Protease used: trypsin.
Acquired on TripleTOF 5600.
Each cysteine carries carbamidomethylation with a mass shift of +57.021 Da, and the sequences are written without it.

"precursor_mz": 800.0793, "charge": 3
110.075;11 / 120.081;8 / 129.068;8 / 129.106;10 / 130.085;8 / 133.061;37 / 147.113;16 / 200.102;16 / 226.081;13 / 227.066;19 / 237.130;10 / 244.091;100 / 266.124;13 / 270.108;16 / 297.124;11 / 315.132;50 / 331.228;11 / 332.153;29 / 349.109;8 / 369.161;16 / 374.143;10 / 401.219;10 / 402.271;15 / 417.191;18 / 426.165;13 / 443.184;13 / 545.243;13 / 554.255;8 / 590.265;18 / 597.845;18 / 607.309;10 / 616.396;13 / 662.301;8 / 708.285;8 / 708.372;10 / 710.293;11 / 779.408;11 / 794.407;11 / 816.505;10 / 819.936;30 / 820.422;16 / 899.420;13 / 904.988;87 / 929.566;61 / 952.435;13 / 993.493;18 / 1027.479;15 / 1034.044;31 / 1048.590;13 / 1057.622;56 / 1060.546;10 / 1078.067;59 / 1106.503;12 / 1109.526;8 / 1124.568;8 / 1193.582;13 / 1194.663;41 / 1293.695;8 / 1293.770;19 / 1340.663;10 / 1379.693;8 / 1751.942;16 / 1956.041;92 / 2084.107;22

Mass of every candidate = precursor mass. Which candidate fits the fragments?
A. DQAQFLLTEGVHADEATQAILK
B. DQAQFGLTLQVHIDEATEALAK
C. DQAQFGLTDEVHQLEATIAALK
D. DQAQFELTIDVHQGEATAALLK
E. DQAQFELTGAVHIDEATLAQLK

Which one? C, DQAQFGLTDEVHQLEATIAALK. b and y ions that find a matching peak: 9 for A, 14 for B, 19 for C, 10 for D and 9 for E.

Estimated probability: 0.99
Peak labels:
| m/z | ion |
|---|---|
| 147.113 | y1 |
| 331.228 | y3 |
| 402.271 | y4 |
| 616.396 | y6 |
| 929.566 | y9 |
| 1057.622 | y10 |
| 1194.663 | y11 |
| 597.845 | y11++ |
| 1293.770 | y12 |
| 819.936 | y15++ |
| 1751.942 | y16 |
| 904.988 | y17++ |
| 1956.041 | y18 |
| 2084.107 | y19 |
| 1078.067 | y20++ |
| 244.091 | b2 |
| 315.132 | b3 |
| 443.184 | b4 |
| 590.265 | b5 |
| 130.085 | y1-NH3 |
| 1034.044 | y19-NH3++ |
| 226.081 | b2-H2O |
| 227.066 | b2-NH3 |
| 297.124 | b3-H2O |
| 426.165 | b4-NH3 |
| 662.301 | b12-H2O++ |
| 794.407 | precursor-NH3+++ |
| 200.102 | internal QA |
| 266.124 | internal HQ |
| 120.081 | F immonium |